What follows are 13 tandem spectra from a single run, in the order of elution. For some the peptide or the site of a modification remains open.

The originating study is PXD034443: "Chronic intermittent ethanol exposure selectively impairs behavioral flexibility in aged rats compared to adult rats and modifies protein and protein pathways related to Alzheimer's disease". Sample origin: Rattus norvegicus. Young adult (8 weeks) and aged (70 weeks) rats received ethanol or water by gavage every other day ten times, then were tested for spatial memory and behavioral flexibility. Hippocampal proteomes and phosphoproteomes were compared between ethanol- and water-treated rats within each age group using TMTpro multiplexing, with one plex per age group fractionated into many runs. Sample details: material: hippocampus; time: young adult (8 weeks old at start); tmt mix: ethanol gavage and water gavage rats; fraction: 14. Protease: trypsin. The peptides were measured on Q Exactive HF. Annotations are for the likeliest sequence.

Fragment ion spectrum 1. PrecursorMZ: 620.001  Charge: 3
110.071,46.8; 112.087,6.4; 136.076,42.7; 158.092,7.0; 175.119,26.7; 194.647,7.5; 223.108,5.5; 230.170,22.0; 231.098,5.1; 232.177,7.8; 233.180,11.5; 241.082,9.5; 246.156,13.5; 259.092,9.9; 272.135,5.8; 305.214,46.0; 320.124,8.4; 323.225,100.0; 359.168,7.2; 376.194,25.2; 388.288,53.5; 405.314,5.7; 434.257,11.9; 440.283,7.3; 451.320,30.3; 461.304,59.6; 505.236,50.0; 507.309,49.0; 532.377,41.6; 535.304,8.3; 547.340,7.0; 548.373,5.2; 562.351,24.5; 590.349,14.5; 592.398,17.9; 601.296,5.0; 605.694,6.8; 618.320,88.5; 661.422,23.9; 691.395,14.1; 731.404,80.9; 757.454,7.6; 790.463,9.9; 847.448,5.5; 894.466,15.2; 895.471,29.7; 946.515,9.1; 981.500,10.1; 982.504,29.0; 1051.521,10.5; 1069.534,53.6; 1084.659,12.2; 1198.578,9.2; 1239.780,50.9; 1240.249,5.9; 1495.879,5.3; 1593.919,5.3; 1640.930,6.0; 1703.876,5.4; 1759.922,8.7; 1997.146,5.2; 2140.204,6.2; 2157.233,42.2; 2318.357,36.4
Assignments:
y1	175.119
y3	376.194
y4	505.236
y5	618.320
y6	731.404
y7	894.466
y8	981.500
b2	532.377
b3	661.422
b4	790.463
y1-NH3	158.092
y2-NH3	272.135
y3-NH3	359.168
y5-NH3	601.296
b6-H2O	946.515
K(+304.21)EE internal	691.395
immonium R-NH3	112.087
immonium Y	136.076
cleaved tag	305.214
Candidates:
- VK(+304.21)EESSYLLESNR (confident)

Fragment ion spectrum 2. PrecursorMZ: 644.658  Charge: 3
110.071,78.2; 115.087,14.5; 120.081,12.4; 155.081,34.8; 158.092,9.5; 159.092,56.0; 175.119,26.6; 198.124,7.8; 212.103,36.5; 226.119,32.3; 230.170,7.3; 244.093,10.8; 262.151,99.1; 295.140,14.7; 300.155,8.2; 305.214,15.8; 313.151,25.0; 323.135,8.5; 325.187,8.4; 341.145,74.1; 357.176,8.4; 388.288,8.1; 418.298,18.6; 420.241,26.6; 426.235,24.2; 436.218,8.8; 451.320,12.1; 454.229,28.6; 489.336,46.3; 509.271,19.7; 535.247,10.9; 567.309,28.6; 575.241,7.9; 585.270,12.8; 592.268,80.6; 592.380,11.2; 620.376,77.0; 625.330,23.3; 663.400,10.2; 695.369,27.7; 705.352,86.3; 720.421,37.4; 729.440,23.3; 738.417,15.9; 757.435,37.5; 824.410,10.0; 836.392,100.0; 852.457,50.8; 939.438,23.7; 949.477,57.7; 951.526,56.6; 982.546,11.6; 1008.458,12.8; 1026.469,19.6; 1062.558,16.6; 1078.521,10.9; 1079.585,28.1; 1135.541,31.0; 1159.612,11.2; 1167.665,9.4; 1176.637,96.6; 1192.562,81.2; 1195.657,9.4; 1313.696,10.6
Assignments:
y1	451.320
y3	663.400
y4	720.421
b1	420.241
b2	567.309
b3	695.369
b4	824.410
b5	939.438
b6	1026.469
b6-H2O	1008.458
immonium F	120.081
immonium W	159.092
cleaved tag	305.214
Candidates:
- (+304.21)-DFQEDSWGET(-18.01)K(+304.21) (doubtful)
- (+304.21)-DFQEDSWGE(-18.01)TK(+304.21) (doubtful)
Too few site-determining ions to place the modification firmly.

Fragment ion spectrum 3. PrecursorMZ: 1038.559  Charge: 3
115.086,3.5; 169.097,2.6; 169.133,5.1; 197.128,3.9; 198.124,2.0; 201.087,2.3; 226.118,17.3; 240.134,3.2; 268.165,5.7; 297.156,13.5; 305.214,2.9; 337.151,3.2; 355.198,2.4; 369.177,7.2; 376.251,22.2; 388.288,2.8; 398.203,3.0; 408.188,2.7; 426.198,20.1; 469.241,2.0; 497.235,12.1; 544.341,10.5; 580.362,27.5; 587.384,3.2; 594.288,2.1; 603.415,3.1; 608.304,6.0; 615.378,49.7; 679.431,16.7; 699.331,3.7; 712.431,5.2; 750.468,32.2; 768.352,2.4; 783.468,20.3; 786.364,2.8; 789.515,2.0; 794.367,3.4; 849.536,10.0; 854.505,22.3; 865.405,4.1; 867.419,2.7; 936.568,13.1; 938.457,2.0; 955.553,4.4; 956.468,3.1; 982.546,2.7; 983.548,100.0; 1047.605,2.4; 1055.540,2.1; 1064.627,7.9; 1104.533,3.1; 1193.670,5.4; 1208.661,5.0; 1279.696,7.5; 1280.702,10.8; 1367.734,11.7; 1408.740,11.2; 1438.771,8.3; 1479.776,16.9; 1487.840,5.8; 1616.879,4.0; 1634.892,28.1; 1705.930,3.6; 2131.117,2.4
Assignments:
y2	580.362
y3	679.431
y4	750.468
y5	849.536
y6	936.568
y7	1064.627
y8	1193.670
y9	1280.702
y10	1367.734
y11	1438.771
y13	1634.892
y14	1705.930
y18	2131.117
b1	376.251
b3	544.341
b4	615.378
b5	712.431
b6	783.468
b7	854.505
b8	983.548
b10	1208.661
b11	1279.696
b12	1408.740
b13	1479.776
y7-NH3	1047.605
y13-H2O	1616.879
a4	587.384
a8	955.553
PA internal	169.097
PV-CO internal	169.133
PV internal	197.128
PQ-CO internal	198.124
AE internal	201.087
PQ internal	226.118
PAA internal	240.134
APV internal	268.165
PQA internal	297.156
PVAS internal	355.198
PAAE internal	369.177
AEPQ internal	426.198
PQAEA internal	497.235
PAAEPQ internal	594.288
AVK(+304.21) internal	603.415
cleaved tag	305.214
Candidates:
- (+304.21)-APAAPAAEPQAEAPVASSEQSVAVK(+304.21)E (confident)

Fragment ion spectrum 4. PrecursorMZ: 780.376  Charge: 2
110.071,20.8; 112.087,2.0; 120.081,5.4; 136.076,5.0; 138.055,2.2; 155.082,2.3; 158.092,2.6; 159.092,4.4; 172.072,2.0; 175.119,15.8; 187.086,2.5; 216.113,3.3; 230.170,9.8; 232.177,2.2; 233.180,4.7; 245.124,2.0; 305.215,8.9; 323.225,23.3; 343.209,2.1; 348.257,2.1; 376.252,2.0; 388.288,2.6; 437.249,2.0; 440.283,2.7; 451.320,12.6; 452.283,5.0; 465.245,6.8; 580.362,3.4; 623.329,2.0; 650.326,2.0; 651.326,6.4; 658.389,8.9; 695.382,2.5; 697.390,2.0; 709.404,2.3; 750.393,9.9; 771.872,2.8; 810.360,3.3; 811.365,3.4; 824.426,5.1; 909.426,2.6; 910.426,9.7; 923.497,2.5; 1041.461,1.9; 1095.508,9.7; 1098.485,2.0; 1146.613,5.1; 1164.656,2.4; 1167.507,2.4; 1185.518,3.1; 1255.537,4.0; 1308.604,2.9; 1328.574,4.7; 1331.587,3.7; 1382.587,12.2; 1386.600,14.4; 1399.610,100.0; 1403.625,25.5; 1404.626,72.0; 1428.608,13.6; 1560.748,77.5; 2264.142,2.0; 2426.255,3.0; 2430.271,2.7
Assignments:
y1	175.119
y6	650.326
y7	810.360
y8	909.426
y9	1095.508
b1	465.245
b2	651.326
b3	750.393
b4	910.426
b5	1041.461
b6	1098.485
b7	1185.518
y1-NH3	158.092
y2-NH3	245.124
b7-H2O	1167.507
a1	437.249
a2	623.329
immonium R-NH3	112.087
immonium W	159.092
cleaved tag	305.215
y7 13C	811.365
Candidates:
- (+304.21)-C(+57.02)WVC(+57.02)MGSLSR (confident)

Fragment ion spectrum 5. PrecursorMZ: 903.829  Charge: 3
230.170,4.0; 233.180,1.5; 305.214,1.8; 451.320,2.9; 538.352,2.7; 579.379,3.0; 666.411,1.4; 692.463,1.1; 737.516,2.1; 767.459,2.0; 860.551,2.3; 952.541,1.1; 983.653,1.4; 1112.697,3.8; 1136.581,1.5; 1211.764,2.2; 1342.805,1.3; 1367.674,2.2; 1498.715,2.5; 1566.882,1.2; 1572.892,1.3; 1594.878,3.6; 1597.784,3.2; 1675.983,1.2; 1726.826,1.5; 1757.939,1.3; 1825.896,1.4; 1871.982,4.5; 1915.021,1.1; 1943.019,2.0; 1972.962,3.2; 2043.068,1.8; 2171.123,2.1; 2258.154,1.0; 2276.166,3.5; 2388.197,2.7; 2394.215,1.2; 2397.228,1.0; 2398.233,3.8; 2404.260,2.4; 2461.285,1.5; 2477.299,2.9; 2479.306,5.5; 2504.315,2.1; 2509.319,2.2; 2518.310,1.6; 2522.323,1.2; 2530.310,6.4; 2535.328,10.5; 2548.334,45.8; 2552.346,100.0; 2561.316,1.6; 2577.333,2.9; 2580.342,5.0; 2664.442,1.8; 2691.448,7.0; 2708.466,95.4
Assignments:
y1	451.320
y2	538.352
y3	666.411
y4	767.459
y6	952.541
y9	1367.674
y10	1498.715
y11	1597.784
y12	1726.826
y13	1825.896
y14	1972.962
b1	737.516
b3	983.653
b4	1112.697
b5	1211.764
b6	1342.805
b8	1594.878
b9	1757.939
b10	1871.982
b11	1943.019
a8	1566.882
a11	1915.021
cleaved tag	305.214
Candidates:
- (+304.21)-K(+304.21)FVEVMTEYNATQSK(+304.21) with a sodium ion in place of a proton (+21.982 Da); the site is not settled (tentative)

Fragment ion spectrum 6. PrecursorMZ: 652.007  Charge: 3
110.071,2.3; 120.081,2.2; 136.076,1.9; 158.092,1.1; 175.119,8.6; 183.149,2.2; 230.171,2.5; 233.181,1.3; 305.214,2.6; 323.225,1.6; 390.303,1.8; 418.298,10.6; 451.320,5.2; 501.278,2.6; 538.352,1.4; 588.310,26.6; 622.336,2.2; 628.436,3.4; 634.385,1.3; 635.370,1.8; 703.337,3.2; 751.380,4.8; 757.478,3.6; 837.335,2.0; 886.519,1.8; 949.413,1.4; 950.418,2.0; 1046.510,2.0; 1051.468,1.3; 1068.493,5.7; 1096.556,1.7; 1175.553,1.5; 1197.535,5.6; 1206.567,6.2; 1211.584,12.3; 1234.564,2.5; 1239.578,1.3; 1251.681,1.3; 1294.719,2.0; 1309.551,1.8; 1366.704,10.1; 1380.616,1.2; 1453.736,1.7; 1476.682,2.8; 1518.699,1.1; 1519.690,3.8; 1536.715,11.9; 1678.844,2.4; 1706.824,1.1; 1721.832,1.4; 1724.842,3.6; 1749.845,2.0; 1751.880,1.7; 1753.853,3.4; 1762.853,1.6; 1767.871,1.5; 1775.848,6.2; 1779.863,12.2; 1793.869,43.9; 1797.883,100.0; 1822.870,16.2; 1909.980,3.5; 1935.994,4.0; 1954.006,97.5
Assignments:
y1	175.119
y4	501.278
y5	588.310
y6	703.337
y9	1046.510
y10	1197.535
y13	1536.715
b1	418.298
b3	628.436
b4	757.478
b8	1251.681
b9	1366.704
b10	1453.736
b12	1678.844
y1-NH3	158.092
y11-NH3	1309.551
y13-H2O	1518.699
y13-NH3	1519.690
b13-NH3	1762.853
a1	390.303
prec	1954.006
cleaved tag	305.214
Candidates:
- (+304.21)-LPIEETLEDSPQTR with a sodium ion in place of a proton (+21.982 Da) (unlocalised) (fairly confident)

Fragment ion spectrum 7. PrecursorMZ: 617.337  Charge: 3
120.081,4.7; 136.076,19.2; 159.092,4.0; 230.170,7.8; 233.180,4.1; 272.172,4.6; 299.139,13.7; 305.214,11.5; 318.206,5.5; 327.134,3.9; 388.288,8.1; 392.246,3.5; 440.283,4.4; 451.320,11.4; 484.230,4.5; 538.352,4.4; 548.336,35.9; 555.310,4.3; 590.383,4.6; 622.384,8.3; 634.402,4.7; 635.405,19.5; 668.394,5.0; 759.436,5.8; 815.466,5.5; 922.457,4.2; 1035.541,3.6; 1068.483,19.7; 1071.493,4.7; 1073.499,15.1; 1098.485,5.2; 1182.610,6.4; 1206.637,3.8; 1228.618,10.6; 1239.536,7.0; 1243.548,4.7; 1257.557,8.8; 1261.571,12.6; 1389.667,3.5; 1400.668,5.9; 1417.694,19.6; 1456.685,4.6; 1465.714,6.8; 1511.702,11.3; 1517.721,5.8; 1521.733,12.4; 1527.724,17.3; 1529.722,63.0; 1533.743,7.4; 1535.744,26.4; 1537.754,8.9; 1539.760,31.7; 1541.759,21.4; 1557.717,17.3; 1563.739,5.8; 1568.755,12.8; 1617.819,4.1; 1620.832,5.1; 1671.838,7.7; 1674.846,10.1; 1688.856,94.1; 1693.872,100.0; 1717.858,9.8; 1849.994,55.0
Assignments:
y1	451.320
y3	622.384
y5	922.457
y6	1035.541
y7	1182.610
b1	392.246
b2	555.310
b3	668.394
b4	815.466
b7	1228.618
y2-NH3	548.336
prec	1849.994
immonium F	120.081
immonium Y	136.076
cleaved tag	305.214
Candidates:
- (+304.21)-SYIFIYDGNK(+304.21) + a sodium ion in place of a proton (+21.982 Da) (site open) (tentative)

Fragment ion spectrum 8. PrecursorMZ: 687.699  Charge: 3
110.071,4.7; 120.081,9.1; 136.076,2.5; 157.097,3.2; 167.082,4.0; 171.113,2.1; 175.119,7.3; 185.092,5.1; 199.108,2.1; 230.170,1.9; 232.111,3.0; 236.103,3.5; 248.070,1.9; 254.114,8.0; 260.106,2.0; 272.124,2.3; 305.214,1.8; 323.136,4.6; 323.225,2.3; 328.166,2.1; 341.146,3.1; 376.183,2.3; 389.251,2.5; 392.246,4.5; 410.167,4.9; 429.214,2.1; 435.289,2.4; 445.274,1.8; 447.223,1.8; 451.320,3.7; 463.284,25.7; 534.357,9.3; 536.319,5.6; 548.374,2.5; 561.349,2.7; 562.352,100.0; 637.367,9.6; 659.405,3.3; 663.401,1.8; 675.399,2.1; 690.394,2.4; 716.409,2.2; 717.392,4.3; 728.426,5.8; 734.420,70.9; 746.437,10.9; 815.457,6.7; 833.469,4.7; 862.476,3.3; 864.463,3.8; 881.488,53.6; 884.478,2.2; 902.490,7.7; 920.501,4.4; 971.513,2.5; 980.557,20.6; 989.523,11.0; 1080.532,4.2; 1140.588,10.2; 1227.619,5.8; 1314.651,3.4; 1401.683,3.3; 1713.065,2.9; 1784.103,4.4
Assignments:
y1	175.119
y3	389.251
y4	536.319
y5	637.367
y6	734.420
y7	881.488
y8	980.557
y9	1140.588
y10	1227.619
y11	1314.651
y12	1401.683
b1	392.246
b2	463.284
b3	562.352
b4	659.405
b5	746.437
b6	833.469
b7	920.501
b8	1080.532
y6-H2O	716.409
y6-NH3	717.392
y7-NH3	864.463
b2-H2O	445.274
b5-H2O	728.426
b6-H2O	815.457
b7-H2O	902.490
a2	435.289
a3	534.357
PS-CO internal	157.097
PS-H2O internal	167.082
AV internal	171.113
PS internal	185.092
PT internal	199.108
C(+57.02)V-CO internal	232.111
SC(+57.02) internal	248.070
PSS-H2O internal	254.114
C(+57.02)V internal	260.106
PSS internal	272.124
PTFT internal	447.223
immonium F	120.081
cleaved tag	305.214
Candidates:
- (+304.21)-SAVPSSSC(+57.02)VFPTFTLR via the M+1 peak (confident)

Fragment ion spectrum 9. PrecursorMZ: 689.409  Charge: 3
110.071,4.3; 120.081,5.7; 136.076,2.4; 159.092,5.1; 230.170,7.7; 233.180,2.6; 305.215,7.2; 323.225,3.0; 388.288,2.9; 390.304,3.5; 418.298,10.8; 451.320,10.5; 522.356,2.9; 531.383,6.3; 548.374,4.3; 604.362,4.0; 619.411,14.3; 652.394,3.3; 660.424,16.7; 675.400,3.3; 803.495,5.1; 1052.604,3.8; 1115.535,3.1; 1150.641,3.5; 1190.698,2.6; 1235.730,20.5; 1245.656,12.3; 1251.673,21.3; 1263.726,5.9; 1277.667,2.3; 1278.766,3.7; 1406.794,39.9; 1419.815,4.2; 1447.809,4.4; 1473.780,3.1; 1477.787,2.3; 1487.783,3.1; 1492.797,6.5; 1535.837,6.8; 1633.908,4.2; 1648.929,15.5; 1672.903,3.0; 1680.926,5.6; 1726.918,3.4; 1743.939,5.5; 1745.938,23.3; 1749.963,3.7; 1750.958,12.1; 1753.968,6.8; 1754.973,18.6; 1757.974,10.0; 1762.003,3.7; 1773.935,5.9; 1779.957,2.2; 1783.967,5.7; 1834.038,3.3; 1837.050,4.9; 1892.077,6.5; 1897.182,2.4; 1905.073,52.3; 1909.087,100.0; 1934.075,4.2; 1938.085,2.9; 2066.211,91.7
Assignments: -
Candidates: not identified

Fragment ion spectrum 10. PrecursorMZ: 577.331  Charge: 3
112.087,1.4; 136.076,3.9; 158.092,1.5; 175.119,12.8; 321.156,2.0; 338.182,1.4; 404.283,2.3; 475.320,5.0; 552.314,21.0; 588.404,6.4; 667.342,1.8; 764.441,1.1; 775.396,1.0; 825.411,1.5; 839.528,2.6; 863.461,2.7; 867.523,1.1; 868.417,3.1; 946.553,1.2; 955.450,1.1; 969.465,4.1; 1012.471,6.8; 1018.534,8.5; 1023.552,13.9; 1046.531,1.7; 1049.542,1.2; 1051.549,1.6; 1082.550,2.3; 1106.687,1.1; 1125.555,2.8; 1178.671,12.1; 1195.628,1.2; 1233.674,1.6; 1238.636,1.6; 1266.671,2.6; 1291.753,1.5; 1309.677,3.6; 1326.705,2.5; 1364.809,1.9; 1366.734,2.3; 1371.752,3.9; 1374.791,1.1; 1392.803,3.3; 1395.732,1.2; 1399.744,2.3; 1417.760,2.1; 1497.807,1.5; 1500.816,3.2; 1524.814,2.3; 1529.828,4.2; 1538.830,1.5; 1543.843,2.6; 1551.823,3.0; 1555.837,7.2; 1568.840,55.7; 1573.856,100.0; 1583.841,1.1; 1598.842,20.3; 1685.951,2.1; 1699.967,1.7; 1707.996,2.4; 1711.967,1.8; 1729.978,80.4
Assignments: -
Candidates: no peptide assigned

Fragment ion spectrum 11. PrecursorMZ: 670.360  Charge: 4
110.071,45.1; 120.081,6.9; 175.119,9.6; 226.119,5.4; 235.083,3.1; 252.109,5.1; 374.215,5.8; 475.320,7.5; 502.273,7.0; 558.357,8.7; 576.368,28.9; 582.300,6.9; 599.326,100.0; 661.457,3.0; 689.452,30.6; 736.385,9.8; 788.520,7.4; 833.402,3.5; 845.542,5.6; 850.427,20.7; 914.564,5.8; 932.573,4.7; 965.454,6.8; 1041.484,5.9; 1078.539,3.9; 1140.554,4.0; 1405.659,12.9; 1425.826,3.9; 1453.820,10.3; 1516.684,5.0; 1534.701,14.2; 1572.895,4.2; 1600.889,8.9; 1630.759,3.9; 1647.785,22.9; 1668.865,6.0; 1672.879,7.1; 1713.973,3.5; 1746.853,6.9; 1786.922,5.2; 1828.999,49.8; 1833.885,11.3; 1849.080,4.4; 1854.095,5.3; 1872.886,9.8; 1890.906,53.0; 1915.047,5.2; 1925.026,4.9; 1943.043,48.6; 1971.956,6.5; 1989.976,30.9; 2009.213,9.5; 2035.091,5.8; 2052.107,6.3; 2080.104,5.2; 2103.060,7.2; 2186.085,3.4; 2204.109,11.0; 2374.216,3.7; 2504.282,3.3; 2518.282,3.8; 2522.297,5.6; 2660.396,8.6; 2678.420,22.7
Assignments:
y1	175.119
y3	374.215
y4	502.273
y5	599.326
y6	736.385
y7	850.427
y8	965.454
y9	1078.539
y13	1534.701
y14	1647.785
y15	1746.853
y16	1833.885
y17	1890.906
y18	1989.976
y19	2103.060
y20	2204.109
b2	475.320
b3	576.368
b4	689.452
b5	788.520
b6	845.542
b7	932.573
b12	1453.820
b13	1600.889
b14	1713.973
b15	1828.999
b16	1943.043
b17	2080.104
y5-NH3	582.300
y7-NH3	833.402
y13-H2O	1516.684
y14-NH3	1630.759
y17-H2O	1872.886
y18-H2O	1971.956
y20-H2O	2186.085
b3-H2O	558.357
b7-H2O	914.564
b16-H2O	1925.026
a4	661.457
a12	1425.826
a13	1572.895
a16	1915.047
a17	2052.107
prec	2678.420
PQ internal	226.119
NH internal	252.109
immonium H	110.071
immonium F	120.081
Candidates:
- (+304.21)-GLTIVGSVLEGTFLDNHPQAQR with a sodium ion in place of a proton (+21.982 Da); the site is not settled (fairly confident)

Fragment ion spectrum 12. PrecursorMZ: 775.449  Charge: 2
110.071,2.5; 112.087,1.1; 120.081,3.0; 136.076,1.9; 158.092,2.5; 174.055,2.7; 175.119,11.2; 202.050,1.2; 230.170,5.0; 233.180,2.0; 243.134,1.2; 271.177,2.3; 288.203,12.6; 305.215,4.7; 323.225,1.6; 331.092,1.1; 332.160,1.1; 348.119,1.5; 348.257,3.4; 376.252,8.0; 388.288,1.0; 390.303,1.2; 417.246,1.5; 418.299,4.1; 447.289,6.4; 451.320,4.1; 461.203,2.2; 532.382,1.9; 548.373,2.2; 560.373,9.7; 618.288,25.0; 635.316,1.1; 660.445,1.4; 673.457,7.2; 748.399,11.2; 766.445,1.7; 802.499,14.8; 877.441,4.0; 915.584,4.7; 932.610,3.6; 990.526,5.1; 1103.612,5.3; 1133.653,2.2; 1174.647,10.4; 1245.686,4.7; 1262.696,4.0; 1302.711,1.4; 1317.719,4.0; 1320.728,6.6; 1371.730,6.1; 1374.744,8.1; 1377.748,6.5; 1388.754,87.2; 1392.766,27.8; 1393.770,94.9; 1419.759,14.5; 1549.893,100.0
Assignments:
y1	175.119
y2	288.203
y3	417.246
y4	635.316
y5	748.399
y6	877.441
y7	990.526
y8	1103.612
y9	1174.647
b1	376.252
b2	447.289
b3	560.373
b4	673.457
b5	802.499
b6	915.584
b7	1133.653
b8	1262.696
y1-NH3	158.092
y2-NH3	271.177
y4-NH3	618.288
a1	348.257
a3	532.382
prec-H2O 2+	766.445
prec	1549.893
ELW(+31.99) internal	461.203
immonium R-NH3	112.087
cleaved tag	305.215
Candidates:
- (+304.21)-AALLELW(+31.99)ELR (fairly confident)

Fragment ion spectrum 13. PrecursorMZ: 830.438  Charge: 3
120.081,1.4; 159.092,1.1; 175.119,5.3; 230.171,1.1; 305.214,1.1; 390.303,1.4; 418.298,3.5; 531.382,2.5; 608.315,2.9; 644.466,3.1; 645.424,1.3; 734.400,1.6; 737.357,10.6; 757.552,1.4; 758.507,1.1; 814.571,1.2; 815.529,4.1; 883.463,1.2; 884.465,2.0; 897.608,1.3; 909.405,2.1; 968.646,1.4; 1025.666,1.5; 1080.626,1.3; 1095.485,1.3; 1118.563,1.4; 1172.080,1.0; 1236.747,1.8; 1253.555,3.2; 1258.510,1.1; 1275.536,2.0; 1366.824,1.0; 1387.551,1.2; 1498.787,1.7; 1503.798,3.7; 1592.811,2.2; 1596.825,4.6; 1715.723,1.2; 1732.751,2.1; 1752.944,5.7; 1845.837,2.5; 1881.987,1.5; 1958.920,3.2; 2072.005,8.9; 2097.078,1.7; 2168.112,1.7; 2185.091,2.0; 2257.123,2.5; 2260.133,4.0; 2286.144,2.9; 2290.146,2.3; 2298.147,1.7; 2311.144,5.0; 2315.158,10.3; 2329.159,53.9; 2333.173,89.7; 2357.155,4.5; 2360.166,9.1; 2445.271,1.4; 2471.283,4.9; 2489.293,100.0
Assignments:
y1	175.119
y5	608.315
y6	737.357
y8	909.405
y9	1095.485
y11	1253.555
y16	1732.751
y17	1845.837
y18	1958.920
y19	2072.005
b1	418.298
b2	531.382
b3	644.466
b4	757.552
b5	814.571
b9	1236.747
b14	1752.944
b15	1881.987
b17	2097.078
b18	2168.112
y12-NH3	1387.551
y16-NH3	1715.723
b6-H2O	897.608
b7-H2O	968.646
b19-NH3	2298.147
a1	390.303
prec	2489.293
immonium F	120.081
immonium W	159.092
cleaved tag	305.214
Candidates:
- (+304.21)-ILLLGTAVESAWGDEQSAFR with a sodium ion in place of a proton (+21.982 Da) (unlocalised) (fairly confident)